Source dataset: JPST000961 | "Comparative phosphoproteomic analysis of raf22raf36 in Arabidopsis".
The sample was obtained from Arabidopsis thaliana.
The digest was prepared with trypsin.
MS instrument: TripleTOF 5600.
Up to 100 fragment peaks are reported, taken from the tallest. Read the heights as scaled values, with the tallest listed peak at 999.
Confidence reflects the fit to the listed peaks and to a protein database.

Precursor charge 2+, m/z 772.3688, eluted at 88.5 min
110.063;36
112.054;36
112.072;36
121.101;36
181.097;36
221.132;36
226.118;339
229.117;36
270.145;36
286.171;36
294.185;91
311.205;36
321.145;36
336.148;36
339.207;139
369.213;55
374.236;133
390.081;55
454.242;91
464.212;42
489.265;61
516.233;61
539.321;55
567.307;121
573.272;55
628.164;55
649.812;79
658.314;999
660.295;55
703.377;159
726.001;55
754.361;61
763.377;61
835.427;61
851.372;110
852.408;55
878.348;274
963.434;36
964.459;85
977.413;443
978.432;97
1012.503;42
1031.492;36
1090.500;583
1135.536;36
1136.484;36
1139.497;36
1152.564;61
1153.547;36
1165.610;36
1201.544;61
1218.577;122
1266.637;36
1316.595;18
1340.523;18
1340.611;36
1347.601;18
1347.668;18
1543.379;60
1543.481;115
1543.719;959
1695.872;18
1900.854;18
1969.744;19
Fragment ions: nothing assigned
First choice: not identified